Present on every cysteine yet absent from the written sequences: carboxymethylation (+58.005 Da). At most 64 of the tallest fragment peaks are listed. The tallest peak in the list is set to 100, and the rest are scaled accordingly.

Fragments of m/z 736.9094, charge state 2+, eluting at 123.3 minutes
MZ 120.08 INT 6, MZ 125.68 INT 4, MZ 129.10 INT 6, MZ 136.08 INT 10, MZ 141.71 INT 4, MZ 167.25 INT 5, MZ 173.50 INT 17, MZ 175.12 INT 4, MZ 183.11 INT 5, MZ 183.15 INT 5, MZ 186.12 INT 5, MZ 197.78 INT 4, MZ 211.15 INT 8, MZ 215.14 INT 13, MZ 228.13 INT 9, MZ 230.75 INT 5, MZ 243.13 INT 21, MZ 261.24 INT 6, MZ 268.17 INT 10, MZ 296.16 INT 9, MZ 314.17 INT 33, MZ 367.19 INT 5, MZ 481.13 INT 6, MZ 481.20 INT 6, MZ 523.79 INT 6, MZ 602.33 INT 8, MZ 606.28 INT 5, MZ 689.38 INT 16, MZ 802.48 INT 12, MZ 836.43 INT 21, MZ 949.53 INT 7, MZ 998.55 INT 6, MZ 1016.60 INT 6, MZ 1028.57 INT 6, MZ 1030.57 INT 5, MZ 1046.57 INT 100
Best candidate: ELALPLFSPATASR
Certainty: 90%
Not ruled out: -
Modifications: none
Calculated monoisotopic mass: 1471.8035 Da
Error: +0.5 ppm
Bond coverage: 6 of 13
From protein: Transcription initiation factor TFIID subunit 3 (TAF3, Q5VWG9)
Neutral mass: 1471.804 Da
Order not fixed by the main ion series: E1-L2, P5-L6, F7-S8, P9-S13
Fragment ions:
m/z 120.08: imm(F)
m/z 175.12: y1
m/z 183.15: internal-LP-CO
m/z 211.15: internal-LP
m/z 215.14: a2
m/z 243.13: b2
m/z 296.16: b3-H2O
m/z 314.17: b3
m/z 523.79: y10^2
m/z 602.33: y6
m/z 836.43: y8
m/z 1028.57: y10-H2O
m/z 1046.57: y10

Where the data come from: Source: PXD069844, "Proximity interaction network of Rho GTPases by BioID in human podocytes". In terms of species, the sample is from Homo sapiens. Sample conditions: material: immortalized podocytes, streptavidin pulldown. The proteins had been digested by trypsin. Instrument used: Orbitrap Fusion.